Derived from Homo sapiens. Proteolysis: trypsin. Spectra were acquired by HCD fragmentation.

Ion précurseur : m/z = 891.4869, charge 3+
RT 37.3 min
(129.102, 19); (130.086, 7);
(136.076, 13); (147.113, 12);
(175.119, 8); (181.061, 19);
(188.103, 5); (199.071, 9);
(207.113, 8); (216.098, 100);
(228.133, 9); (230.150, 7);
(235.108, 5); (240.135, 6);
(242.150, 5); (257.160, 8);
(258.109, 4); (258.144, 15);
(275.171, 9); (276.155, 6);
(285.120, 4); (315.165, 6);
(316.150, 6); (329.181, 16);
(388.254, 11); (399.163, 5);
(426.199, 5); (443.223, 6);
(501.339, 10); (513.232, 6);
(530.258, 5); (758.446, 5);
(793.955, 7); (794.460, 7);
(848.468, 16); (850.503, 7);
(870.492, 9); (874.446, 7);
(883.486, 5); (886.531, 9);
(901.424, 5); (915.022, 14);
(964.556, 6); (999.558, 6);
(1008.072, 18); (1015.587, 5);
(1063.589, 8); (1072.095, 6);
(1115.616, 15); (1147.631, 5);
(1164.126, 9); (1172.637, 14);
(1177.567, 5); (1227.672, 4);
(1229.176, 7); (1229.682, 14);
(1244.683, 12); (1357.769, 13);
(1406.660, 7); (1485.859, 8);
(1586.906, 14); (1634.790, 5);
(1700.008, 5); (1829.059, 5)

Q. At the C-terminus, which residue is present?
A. K, that is, lysine.

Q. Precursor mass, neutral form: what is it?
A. 2671.439 Da; that is (m/z − 1.00728) times 3.

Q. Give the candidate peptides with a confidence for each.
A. SQLNSQSVEITKLQTEKQELLQK
Probability: 99%

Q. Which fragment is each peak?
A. b_2 at 216.098 | y_1-H2O at 129.102 | y_17^2+ at 1008.072 | b_3 at 329.181 | y_2-NH3 at 258.144 | y_19^2+ at 1115.616 | y_21^2+ isotope at 1229.682 | y_20^2+ at 1172.637 | y_15^2+ at 915.022 | y_13 at 1586.906 | y_11 at 1357.769 | y_10 at 1244.683 | y_1 at 147.113 | y_3 at 388.254 | y_4 at 501.339 | y_20-NH3^2+ at 1164.126 | y_2 at 275.171 | y_7 at 886.531 | int. LN at 228.133 | b_2-NH3 at 199.071 | y_2-H2O at 257.160 | y_18-NH3^2+ at 1063.589 | y_12 at 1485.859 | y_13^2+ isotope at 794.460 | int. TK at 230.150 | y_14^2+ at 850.503 | y_1-NH3 at 130.086 | y_13^2+ at 793.955 | y_21^2+ at 1229.176 | y_17-NH3^2+ at 999.558 | int. SVE at 316.150 | int. LNS at 315.165 | b_4 at 443.223 | y_16^2+ at 964.556 | y_18^2+ at 1072.095 | b_5-NH3 at 513.232 | y_8 at 1015.587 | b_4-NH3 at 426.199 | int. QL at 242.150 | a_2 at 188.103 | y_6 at 758.446 | b_5 at 530.258 | y_14 at 1700.008 | int. QE at 258.109

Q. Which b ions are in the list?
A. b2, b3, b4 and b5.